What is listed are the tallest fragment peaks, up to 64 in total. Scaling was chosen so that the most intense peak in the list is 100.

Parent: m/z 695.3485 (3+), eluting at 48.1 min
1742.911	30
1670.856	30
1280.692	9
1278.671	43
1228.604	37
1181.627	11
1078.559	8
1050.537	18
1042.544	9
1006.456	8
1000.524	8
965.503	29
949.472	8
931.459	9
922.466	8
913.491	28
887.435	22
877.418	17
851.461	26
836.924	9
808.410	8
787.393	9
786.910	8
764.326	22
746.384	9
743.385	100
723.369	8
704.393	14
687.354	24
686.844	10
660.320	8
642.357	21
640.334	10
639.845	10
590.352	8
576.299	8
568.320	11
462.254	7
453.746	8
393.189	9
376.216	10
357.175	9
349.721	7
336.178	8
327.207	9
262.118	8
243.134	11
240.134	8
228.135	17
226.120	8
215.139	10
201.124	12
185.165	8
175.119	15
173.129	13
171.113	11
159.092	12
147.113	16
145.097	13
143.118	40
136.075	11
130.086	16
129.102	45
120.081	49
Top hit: VQEKC(triox)QLEINFNTLQTK
Est. probability: 85%
Could also be: none
Modified residues: trioxidation on C5; Error: -0.9 ppm; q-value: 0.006; Precursor neutral mass: 2083.024 Da
Marked peaks: 147.113 [y1] | 376.216 [y3] | 590.352 [y5] | 704.393 [y6] | 851.461 [y7] | 965.503 [y8] | 228.135 [b2] | 357.175 [b3] | 764.326 [b6] | 877.418 [b7] | 1006.456 [b8] | 129.102 [y1-H2O] | 130.086 [y1-NH3] | 687.354 [y6-NH3] | 120.081 [imm(F)]

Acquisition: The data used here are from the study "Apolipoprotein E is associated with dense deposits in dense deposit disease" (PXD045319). The sample was obtained from Homo sapiens. Recorded for this sample: material: laser-microdissected glomeruli (FFPE kidney biopsy). Protease used: trypsin.